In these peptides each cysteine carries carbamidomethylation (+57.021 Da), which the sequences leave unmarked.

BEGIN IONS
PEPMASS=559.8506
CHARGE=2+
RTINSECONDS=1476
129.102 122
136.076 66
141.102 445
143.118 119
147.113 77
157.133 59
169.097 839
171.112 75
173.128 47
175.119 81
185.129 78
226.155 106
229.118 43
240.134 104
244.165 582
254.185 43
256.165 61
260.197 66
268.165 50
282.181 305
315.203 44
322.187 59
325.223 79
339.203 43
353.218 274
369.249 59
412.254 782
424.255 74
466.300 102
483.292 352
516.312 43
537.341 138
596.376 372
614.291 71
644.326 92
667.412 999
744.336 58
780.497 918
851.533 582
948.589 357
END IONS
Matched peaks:
y1 +K: 147.113
y2 +P: 244.165
y3 +A: 315.203
y4 +P: 412.254
y5 +A: 483.292
y6 +L: 596.376
y7 +A: 667.412
y8 +I: 780.497
y9 +A: 851.533
y10 +P: 948.589
b2 +VA: 171.112
b3 +P: 268.165
b4 +A: 339.203
y1-H2O: 129.102
y2-H2O: 226.155
a2: 143.118
internal-AP-CO: 141.102
internal-AI-CO: 157.133
internal-AP: 169.097
internal-AI: 185.129
internal-APA: 240.134
internal-AIA: 256.165
internal-PAI: 282.181
internal-APAI: 353.218
internal-AIAL: 369.249
internal-PAIAL: 466.300
internal-PAIALA: 537.341
Ranked matches:
1. VAPAIALAPAPK, 0.99
Formula: C53H91N13O13
Precursor mass error: +0.6 ppm
Backbone bonds with an ion: 10 of 11
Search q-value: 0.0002

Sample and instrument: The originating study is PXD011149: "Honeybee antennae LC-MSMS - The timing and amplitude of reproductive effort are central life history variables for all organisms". This sample is of Apis mellifera origin. The peptides result from digestion with trypsin. MS instrument: Q Exactive.